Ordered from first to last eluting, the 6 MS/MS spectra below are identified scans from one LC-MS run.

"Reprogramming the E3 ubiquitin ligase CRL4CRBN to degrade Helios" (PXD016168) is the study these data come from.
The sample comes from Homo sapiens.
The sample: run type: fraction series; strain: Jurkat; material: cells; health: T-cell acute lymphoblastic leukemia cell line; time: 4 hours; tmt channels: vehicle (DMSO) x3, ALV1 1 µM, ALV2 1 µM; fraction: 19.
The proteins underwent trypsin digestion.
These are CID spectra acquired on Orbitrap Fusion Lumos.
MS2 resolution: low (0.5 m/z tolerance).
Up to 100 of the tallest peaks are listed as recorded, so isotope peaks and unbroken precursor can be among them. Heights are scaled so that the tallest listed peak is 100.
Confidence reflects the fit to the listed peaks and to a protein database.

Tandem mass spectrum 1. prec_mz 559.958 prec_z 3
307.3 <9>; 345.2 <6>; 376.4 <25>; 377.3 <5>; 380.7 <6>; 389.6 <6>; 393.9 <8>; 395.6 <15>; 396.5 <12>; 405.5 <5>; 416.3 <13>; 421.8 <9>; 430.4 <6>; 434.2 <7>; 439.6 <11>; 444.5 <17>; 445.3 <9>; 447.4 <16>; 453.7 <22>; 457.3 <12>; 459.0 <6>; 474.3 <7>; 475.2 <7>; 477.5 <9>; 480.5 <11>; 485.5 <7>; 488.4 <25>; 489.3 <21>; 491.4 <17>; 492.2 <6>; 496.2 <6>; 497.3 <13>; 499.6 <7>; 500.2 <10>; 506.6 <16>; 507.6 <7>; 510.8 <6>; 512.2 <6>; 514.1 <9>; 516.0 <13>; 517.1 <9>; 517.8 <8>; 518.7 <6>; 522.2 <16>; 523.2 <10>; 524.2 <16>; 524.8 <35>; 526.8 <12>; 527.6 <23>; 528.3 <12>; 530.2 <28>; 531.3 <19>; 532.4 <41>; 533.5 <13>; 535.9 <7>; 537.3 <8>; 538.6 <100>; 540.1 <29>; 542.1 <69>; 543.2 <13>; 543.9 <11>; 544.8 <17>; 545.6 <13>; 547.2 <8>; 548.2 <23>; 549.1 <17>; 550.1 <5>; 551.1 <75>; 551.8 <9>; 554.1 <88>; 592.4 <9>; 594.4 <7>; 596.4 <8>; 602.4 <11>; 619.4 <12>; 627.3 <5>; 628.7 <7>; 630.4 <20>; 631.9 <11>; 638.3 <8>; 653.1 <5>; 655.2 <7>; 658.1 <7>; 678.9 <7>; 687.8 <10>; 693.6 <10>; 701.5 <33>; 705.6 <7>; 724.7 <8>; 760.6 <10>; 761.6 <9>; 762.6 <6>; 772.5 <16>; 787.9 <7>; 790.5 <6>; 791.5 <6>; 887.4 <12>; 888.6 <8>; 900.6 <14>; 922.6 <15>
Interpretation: [TMT6plex]-YHTM[Oxidation]QAAVDAVAR
Assignment confidence: almost certain, 99%
Cleavages seen: 6 of 12
Fragment annotation: 416.3: y4 | 531.3: y5 | 630.4: y6 | 701.5: y7 | 772.5: y8 | 900.6: y9 | 631.9: b9(2+) | 554.1: precursor-H2O(3+)

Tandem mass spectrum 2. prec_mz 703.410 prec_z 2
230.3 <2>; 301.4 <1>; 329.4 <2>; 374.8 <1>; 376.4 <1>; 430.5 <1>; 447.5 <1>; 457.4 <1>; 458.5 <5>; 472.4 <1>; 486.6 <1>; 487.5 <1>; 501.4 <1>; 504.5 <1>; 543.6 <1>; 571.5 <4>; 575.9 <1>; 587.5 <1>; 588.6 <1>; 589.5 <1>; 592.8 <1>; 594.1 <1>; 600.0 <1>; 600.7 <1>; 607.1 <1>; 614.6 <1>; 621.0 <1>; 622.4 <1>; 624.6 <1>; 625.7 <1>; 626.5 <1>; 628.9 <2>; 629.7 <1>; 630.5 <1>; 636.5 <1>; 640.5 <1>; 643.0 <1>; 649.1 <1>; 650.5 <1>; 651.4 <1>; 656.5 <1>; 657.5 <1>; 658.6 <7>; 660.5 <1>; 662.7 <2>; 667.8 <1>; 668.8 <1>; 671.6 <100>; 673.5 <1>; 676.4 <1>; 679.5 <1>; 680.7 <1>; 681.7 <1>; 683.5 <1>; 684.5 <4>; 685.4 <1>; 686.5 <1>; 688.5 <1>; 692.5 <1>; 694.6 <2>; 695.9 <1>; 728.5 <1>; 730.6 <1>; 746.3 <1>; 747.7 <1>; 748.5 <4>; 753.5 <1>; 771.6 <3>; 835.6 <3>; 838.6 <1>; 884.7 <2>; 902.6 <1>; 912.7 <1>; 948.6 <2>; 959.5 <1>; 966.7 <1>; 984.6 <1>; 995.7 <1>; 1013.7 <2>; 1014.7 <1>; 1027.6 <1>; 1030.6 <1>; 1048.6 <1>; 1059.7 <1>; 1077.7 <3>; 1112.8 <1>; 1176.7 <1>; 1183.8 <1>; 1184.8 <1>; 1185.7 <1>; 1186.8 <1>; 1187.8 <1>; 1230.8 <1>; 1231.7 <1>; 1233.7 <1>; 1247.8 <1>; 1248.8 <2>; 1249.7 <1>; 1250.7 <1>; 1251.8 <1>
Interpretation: [TMT6plex]-VELSPM[Oxidation]QK[TMT6plex]
Assignment confidence: almost certain, 99%
Cleavages seen: 4 of 7
Fragment annotation: 748.5: y4 | 835.6: y5 | 948.6: y6 | 1077.7: y7 | 458.5: b2 | 571.5: b3 | 658.6: b4 | 1013.7: b7-NH3 | 1014.7: b7-NH3 isotope

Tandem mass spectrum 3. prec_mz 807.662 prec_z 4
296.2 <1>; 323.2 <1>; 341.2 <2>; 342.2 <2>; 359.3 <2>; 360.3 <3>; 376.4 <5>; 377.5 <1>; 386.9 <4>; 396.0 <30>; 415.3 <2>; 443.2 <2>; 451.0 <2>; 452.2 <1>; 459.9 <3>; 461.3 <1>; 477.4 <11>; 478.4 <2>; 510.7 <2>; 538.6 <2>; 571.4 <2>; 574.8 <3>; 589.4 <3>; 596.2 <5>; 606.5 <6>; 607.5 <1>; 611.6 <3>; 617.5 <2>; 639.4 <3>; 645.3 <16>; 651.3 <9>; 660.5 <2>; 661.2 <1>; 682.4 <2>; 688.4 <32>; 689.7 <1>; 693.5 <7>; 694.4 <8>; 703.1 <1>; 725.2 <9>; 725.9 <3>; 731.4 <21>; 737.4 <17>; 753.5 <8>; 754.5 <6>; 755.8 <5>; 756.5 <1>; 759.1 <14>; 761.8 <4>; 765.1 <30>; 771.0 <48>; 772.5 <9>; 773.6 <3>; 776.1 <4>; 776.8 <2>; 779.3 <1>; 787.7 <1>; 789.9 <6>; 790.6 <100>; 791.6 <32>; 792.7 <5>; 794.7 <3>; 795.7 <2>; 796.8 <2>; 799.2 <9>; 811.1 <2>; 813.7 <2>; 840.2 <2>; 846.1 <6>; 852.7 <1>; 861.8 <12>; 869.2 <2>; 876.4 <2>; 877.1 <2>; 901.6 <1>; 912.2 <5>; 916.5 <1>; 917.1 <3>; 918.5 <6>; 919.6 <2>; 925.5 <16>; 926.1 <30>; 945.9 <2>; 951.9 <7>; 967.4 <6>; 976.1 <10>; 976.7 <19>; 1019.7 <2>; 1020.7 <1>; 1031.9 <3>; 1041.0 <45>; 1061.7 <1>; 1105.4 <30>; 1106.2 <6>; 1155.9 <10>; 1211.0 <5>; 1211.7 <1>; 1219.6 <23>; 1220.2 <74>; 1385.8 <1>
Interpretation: [TMT6plex]-K[TMT6plex]PFMLDEEGDTQTEETQPSETK[TMT6plex]
Assignment confidence: almost certain, 99%
Cleavages seen: 13 of 21
Fragment annotation: 376.4: y1 | 477.4: y2 | 606.5: y3 | 693.5: y4 | 790.6: y5 | 396.0: y5(2+) | 918.5: y6 | 459.9: y6(2+) | 574.8: y8(2+) | 639.4: y9(2+) | 660.5: b7(2+) | 725.2: b8(2+) | 811.1: b10(2+) | 925.5: b12(2+) | 976.1: b13(2+) | 1041.0: b14(2+) | 1105.4: b15(2+) | 1155.9: b16(2+) | 1219.6: b17(2+) | 589.4: y3-NH3 | 772.5: y5-H2O | 861.8: y13(2+) or b11(2+) | 377.5: y1 isotope | 478.4: y2 isotope | 607.5: y3 isotope | 773.6: y5-H2O isotope | 791.6: y5 isotope | 919.6: y6 isotope

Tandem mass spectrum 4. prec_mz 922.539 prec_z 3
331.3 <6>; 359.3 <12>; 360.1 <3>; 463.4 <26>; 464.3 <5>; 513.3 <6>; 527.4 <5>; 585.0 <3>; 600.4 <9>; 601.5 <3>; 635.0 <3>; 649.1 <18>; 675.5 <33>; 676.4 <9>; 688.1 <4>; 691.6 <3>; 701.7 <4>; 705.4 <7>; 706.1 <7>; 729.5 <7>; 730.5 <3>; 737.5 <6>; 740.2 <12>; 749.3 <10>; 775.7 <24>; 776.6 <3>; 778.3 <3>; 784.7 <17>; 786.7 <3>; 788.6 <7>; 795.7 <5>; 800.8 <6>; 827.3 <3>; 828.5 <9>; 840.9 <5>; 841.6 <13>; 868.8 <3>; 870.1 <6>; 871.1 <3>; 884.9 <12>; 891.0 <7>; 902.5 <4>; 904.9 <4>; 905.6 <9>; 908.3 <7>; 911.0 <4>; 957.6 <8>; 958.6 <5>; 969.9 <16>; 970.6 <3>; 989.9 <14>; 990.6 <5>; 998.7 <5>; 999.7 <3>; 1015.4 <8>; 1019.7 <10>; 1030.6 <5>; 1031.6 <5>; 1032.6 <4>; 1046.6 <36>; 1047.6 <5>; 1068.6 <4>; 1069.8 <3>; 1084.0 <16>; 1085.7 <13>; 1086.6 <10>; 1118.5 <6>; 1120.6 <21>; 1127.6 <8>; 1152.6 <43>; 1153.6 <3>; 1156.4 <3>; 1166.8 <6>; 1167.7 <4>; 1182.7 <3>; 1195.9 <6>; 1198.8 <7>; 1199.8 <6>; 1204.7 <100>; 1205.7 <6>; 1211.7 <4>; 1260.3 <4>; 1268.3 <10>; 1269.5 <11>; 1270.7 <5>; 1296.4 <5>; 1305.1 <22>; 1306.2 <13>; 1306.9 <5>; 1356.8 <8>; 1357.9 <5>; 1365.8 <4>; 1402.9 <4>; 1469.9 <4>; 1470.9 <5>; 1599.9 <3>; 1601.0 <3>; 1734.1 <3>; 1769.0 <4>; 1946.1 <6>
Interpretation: [TMT6plex]-EPAPLPSRPQVPTPAPLLPDSK[TMT6plex]
Assignment confidence: almost certain, 99%
Cleavages seen: 9 of 21
Fragment annotation: 463.4: y2 | 675.5: y4 | 788.6: y5 | 998.7: y7 | 1166.8: y9 | 1015.4: y17(2+) | 1120.6: y19(2+) | 359.3: b1 | 527.4: b3 | 737.5: b5 | 701.7: b11(2+) | 1599.9: b13 | 800.8: b13(2+) | 884.9: b15(2+) | 989.9: b17(2+) | 1046.6: b18(2+) | 1152.6: b20(2+) | 1085.7: b19-H2O(2+) | 331.3: a1 | 360.1: b1 isotope | 464.3: y2 isotope | 676.4: y4 isotope | 999.7: y7 isotope | 1167.7: y9 isotope | 1601.0: b13 isotope

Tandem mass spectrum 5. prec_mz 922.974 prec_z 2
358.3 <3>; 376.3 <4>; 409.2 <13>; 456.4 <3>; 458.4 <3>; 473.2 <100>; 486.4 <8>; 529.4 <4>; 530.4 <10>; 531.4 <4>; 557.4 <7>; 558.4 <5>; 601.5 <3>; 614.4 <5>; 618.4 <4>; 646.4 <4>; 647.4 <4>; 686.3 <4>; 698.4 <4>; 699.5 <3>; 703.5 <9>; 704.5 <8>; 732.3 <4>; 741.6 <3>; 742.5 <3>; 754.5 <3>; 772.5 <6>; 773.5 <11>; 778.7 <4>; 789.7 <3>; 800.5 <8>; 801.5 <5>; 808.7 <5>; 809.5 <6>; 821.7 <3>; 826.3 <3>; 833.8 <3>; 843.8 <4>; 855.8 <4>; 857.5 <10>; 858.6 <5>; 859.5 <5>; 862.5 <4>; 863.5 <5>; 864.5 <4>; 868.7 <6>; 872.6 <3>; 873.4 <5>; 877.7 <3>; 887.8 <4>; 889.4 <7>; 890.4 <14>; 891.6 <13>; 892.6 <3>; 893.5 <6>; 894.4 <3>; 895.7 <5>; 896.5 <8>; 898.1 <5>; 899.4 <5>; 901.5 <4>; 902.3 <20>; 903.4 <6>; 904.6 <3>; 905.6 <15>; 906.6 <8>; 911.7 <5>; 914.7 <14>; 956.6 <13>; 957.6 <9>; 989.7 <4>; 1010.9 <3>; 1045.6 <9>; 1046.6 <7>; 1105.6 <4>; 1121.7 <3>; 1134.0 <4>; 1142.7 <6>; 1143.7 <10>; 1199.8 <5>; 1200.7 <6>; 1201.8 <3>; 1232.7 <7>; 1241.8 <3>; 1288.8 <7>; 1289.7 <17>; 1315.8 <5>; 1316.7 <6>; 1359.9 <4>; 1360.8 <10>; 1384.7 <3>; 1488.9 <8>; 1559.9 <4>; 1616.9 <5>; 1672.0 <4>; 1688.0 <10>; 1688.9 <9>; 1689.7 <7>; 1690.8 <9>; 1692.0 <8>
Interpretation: [TMT6plex]-GAQAGWGVWGPSWTR
Assignment confidence: highly likely, 90%
Cleavages seen: 9 of 14
Fragment annotation: 646.4: y5 | 703.5: y6 | 889.4: y7 | 1045.6: y9 | 358.3: b2 | 486.4: b3 | 557.4: b4 | 614.4: b5 | 800.5: b6 | 857.5: b7 | 956.6: b8 | 1142.7: b9 | 1199.8: b10 | 872.6: y7-NH3 | 458.4: a3 | 529.4: a4 | 772.5: a6 | 858.6: b7 isotope | 957.6: b8 isotope | 1046.6: y9 isotope

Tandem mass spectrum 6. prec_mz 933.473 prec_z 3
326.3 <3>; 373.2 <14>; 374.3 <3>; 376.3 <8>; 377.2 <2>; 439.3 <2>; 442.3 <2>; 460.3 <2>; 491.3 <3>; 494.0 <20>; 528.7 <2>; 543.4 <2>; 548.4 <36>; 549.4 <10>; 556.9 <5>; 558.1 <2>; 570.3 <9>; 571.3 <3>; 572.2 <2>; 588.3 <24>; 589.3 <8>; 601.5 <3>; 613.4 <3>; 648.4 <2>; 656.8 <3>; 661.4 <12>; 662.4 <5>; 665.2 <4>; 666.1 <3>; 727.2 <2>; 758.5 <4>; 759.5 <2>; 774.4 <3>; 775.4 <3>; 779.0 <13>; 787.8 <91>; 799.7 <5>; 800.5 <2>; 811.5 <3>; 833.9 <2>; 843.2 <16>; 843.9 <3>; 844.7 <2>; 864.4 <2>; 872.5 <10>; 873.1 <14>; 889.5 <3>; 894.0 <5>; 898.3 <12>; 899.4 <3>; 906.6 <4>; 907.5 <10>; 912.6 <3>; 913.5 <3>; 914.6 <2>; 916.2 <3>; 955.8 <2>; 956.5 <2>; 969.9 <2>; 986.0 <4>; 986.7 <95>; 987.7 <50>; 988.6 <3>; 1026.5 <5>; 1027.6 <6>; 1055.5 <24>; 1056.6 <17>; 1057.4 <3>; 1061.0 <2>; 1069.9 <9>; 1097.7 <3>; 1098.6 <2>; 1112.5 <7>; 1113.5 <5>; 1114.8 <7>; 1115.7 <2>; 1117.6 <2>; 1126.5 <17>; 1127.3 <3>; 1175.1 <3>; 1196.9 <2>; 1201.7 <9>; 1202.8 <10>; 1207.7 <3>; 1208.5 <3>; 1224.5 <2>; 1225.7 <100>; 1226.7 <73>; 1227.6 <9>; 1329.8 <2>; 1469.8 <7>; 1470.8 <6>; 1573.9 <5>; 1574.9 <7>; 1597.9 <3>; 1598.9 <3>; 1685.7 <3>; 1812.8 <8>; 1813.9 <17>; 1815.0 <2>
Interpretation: [TMT6plex]-EM[Oxidation]YDDGVGLPFQSQPDLIGDK[TMT6plex]
Assignment confidence: almost certain, 99%
Cleavages seen: 14 of 20
Fragment annotation: 376.3: y1 | 491.3: y2 | 548.4: y3 | 661.4: y4 | 774.4: y5 | 889.5: y6 | 986.7: y7 | 494.0: y7(2+) | 1114.8: y8 | 1201.7: y9 | 601.5: y9(2+) | 1329.8: y10 | 1573.9: y12 | 787.8: y12(2+) | 956.5: b6 | 1055.5: b7 | 1112.5: b8 | 1225.7: b9 | 1469.8: b11 | 1597.9: b12 | 799.7: b12(2+) | 843.2: b13(2+) | 1812.8: b14 | 1069.9: b17(2+) | 1126.5: b18(2+) | 1097.7: y8-NH3 | 872.5: y14(2+) or y6-NH3 | 377.2: y1 isotope | 549.4: y3 isotope | 662.4: y4 isotope | 987.7: y7 isotope | 1056.6: b7 isotope | 1098.6: y8-NH3 isotope | 1113.5: b8 isotope | 1115.7: y8 isotope | 1226.7: b9 isotope | 1470.8: b11 isotope | 1598.9: b12 isotope